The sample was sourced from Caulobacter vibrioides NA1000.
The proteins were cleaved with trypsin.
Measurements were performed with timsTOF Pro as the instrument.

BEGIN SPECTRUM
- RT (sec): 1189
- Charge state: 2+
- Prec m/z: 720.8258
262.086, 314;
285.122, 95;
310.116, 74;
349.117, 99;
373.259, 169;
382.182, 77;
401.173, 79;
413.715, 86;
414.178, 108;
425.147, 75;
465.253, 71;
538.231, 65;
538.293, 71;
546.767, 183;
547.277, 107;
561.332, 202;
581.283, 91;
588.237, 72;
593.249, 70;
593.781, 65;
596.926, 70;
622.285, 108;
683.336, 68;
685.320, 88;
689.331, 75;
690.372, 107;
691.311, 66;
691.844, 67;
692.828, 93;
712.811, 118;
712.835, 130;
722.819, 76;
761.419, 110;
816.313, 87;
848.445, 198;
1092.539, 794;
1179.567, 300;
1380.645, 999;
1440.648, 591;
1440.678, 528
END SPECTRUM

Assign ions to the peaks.
ion	m/z
y3	373.259
y5	561.332
y6	690.372
y7	761.419
y8	848.445
y10	1092.539
y10^2	546.767
y11	1179.567
b2	262.086
b3	349.117
y11-18^2	581.283
b3-64	285.122
b8-64	816.313
parent	1440.648

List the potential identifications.
1. NM[Oxidation]SPM[Oxidation]SAESTVVR [99%]